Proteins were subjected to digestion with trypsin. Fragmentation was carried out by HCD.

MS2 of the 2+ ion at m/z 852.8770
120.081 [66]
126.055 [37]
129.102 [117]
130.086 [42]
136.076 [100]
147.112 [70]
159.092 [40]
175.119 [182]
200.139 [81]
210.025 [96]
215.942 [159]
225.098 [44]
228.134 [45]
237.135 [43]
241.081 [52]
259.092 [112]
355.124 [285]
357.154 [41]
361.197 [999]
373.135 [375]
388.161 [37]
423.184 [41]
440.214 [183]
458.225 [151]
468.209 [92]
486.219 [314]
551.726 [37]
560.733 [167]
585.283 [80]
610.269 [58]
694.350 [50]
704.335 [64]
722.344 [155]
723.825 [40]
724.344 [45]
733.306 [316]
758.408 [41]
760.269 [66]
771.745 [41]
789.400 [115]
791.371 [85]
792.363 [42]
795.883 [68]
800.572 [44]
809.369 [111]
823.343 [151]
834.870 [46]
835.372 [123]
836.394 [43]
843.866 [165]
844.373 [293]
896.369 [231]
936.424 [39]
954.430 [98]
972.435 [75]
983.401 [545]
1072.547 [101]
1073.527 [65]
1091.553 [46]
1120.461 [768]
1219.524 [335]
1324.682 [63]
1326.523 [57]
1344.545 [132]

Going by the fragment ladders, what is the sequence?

Converting the precursor at m/z 852.8770 (2+) to neutral mass gives 1703.739 Da.

y ions in order from the C-terminus, measured from water plus a proton (19.018):
y1 175.119: +156.101 = R
y2 361.197: +186.078 = W
y(n) 733.306: +372.109 = a gap, not read here
y(n) 896.369: +163.063 = Y
y(n) 983.401: +87.032 = S
y(n) 1120.461: +137.060 = H
y(n) 1219.524: +99.063 = V
From the final y ion to the full peptide (MH+): 485.22 = a gap, not read here

Here is the b series, read from the N-terminus and starting from a proton (1.007):
b2 259.092: +258.085 = possibly E + E
b3 373.135: +114.043 = N
b4 486.219: +113.084 = L/I
b5 585.283: +99.064 = V
b6 722.344: +137.061 = H
b7 809.369: +87.025 = S
b8 972.435: +163.066 = Y
b(n) 1344.545: +372.110 = a gap, not read here
From the last b ion to the whole peptide (MH+ - H2O): 342.19 = maybe R + W; order not shown

From these steps alone: {258.085}NLVHSY{372.110}WR. Read L as L or I.

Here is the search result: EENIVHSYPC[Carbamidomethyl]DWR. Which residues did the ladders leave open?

258.085 = EE (calculated 258.085)
372.110 = PC[Carbamidomethyl]D (calculated 372.110)
The whole peptide comes to 1703.736 Da, against 1703.739 measured.

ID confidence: confident, 99%
Peak identities:
- y1, 175.119
- y2, 361.197
- y5, 733.306
- y6, 896.369
- y7, 983.401
- y8, 1120.461
- y8++, 560.733
- y9, 1219.524
- y9++, 610.269
- y11++, 723.825
- b2, 259.092
- b3, 373.135
- b4, 486.219
- b5, 585.283
- b6, 722.344
- b7, 809.369
- b8, 972.435
- b11, 1344.545
- y8-H2O++, 551.726
- b2-H2O, 241.081
- b3-H2O, 355.124
- b4-H2O, 468.209
- b6-H2O, 704.335
- b7-H2O, 791.371
- b8-H2O, 954.430
- b11-H2O, 1326.523
- a4, 458.225
- a6, 694.350
- precursor-H2O++, 843.866
- int NI-CO, 200.139
- int HS, 225.098
- int NI, 228.134
- int VH, 237.135
- int HSY, 388.161
- Imm-Y, 136.076
- Imm-W, 159.092
- precursor-H2O++ iso1, 844.373